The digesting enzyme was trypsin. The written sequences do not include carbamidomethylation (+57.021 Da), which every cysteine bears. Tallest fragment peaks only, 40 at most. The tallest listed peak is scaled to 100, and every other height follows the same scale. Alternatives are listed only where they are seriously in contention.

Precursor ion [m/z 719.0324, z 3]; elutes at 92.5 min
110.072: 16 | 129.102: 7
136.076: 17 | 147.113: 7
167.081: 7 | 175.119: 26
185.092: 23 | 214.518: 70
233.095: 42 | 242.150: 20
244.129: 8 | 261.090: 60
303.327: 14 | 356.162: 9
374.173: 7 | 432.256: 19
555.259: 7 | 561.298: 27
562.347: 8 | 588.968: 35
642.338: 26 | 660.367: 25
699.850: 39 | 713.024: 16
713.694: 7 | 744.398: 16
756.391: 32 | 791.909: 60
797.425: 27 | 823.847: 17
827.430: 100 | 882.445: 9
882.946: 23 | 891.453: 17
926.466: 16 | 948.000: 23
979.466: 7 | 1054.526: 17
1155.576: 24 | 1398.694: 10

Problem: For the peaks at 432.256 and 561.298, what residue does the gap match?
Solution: The spacing of 129.042 matches glutamate (E), whose residue mass is 129.043.

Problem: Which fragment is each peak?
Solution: y1 = 175.119; y4 = 432.256; y5 = 561.298; y6 = 660.367; y7 = 797.425; y8 = 926.466; y9 = 1054.526; y10 = 1155.576; y11^2 = 642.338; y12 = 1398.694; y12^2 = 699.850; y13^2 = 756.391; y14^2 = 791.909; y15^2 = 827.430; y16^2 = 891.453; y17^2 = 948.000; b2 = 261.090; b3 = 374.173; y16-H2O^2 = 882.445; y16-NH3^2 = 882.946; b3-H2O = 356.162; b5-H2O = 555.259; a2 = 233.095; precursor-H2O^3 = 713.024; LQ internal = 242.150; DK internal = 244.129; H immonium = 110.072

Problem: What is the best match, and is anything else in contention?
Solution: EMLQAAIDKTQEHVEGTVR
Est. probability: 0.99

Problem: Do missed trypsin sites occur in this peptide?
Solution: Yes: after K9 (1 in all).

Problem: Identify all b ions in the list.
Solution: b2 and b3.